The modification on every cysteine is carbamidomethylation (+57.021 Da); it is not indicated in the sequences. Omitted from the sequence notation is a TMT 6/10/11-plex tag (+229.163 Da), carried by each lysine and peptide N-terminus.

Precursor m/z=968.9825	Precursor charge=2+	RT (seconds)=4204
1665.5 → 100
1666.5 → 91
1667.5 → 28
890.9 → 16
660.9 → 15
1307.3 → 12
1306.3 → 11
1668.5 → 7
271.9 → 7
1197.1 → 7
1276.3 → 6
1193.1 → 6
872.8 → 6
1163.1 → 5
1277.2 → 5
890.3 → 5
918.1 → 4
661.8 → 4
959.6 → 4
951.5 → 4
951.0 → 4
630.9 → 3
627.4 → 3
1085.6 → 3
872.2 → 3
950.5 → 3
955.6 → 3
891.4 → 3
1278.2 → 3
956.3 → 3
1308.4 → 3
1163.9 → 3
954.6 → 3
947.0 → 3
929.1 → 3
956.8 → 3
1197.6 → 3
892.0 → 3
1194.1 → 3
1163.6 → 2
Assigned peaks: 271.9 (y2) | 630.9 (y5) | 872.2 (y7) | 1276.3 (y11) | 660.9 (b4) | 918.1 (b7) | 1193.1 (b9) | 1306.3 (b10) | 1665.5 (b13) | 661.8 (b4+i) | 1194.1 (b9+i) | 1277.2 (y11+i) | 1666.5 (b13+i)
Best hit: TQSDAGEFQLPFDPR (high)
Mods: only the fixed ones | Monoisotopic mass: 1935.9529 Da | Precursor mass error: -1.3 ppm | Share of listed intensity explained: 64% | Cleavages seen: 6 of 14 | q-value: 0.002 | Organism: Homo sapiens | Stretches of unproven order: T1-D4, A5-E7, P11-D13, P14-R15

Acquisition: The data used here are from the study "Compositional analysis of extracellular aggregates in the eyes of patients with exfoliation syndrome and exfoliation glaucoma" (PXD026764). Material from Homo sapiens was analysed. Sample details: material: lens capsule; fraction: 21% acetonitrile elution step. Protease used: trypsin. The fragmentation method was CID, and the measurements were made on Orbitrap Fusion. Fragment masses are of low resolution, good to about 0.5 m/z.